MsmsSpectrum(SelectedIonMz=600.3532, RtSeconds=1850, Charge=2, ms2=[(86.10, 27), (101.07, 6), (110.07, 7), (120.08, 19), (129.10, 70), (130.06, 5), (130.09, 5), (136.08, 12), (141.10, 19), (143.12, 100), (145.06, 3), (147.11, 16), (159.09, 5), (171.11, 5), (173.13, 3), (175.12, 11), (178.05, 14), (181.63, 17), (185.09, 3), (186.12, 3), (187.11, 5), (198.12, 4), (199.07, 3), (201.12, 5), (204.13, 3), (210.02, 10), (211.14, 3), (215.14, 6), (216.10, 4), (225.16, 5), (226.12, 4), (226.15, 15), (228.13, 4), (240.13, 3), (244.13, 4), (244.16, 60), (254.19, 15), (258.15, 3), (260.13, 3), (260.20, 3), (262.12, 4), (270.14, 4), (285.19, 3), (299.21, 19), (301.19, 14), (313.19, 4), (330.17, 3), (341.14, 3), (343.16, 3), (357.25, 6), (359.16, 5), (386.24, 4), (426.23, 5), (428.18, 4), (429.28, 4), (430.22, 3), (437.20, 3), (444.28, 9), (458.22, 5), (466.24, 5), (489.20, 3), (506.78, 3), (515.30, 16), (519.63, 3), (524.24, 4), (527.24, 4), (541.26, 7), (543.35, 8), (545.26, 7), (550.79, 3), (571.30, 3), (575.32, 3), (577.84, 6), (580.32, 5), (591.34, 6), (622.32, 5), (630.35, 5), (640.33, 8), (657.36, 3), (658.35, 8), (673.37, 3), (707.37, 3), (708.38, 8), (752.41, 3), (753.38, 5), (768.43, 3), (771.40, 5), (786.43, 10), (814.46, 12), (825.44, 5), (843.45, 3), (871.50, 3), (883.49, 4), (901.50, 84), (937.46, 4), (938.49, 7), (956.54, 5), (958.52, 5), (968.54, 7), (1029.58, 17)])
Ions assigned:
mz,ion
86.10,immonium L/I
129.10,y1-H2O
130.09,y1-NH3
143.12,a1
145.06,SG internal
147.11,y1
171.11,b1
173.13,SL-CO internal
187.11,VS internal
201.12,SL internal
211.14,LP internal
226.15,y2-H2O
244.16,y2
299.21,b2
357.25,y3
359.16,SGVD internal
386.24,b3
426.23,b4-NH3
444.28,y4
506.78,y10-NH3 2+
515.30,y10 2+
543.35,y5
591.34,parent-H2O 2+
640.33,b6-NH3
657.36,b6
814.46,y8
825.44,b8-H2O
843.45,b8
883.49,y9-H2O
901.50,y9
956.54,b9
1029.58,y10
Proposed peptides:
#1 (cam)-LKSGVDVSLPK, probable
Modified residues: carbamidomethylation on the N-terminus
Calculated mass: 1198.6921 Da
Matched intensity: 58%
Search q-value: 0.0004
Protein match: AHNAK nucleoprotein (Ahnak, E9Q616)
Position in protein: 1712-1722
Residues the ladder does not order: G4-D6

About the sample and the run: The sample was obtained from Mus musculus. The sample: material: keratinocytes; genotype: Cre-inducible TurboID-MAP3K1 transgenic. The proteins underwent trypsin digestion. The peptide ions were fragmented by HCD; the mass spectrometer was Orbitrap Eclipse.